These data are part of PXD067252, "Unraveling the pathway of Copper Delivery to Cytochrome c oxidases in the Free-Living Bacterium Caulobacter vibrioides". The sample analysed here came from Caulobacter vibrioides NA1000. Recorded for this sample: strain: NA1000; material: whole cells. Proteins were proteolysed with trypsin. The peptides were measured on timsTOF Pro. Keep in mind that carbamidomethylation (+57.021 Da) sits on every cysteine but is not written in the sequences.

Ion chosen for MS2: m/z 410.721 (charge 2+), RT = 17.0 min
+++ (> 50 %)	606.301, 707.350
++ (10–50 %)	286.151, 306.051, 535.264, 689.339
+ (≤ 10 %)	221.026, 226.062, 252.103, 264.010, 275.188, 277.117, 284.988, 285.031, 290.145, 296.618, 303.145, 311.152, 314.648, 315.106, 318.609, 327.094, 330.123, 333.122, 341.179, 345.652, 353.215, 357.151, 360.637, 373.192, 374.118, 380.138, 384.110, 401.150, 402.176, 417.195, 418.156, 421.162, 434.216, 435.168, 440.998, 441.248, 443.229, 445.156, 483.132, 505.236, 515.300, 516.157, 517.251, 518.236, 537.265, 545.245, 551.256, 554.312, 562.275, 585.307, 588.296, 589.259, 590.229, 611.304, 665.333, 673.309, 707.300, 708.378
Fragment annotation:
- y(3) +CVR, 434.216
- y(4) +T, 535.264
- y(5) +A, 606.301
- y(6) +T, 707.350
- y(3)-NH3, 417.195
- y(4)-H2O, 517.251
- y(4)-NH3, 518.236
- y(5)-H2O, 588.296
- y(6)-H2O, 689.339
- internal ATC, 333.122
Candidates, best first:
- LTATCVR 99%
Modified residues: only the fixed ones
Calculated monoisotopic mass: 819.4273 Da
Bond coverage: 4 of 6
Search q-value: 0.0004
From protein: Aspartate-semialdehyde dehydrogenase (asd, A0A0H3C356)
Protein positions: 228-234
Organism: Caulobacter vibrioides
Precursor neutral mass: 819.427 Da
Residues whose order the peaks leave open: C5-R7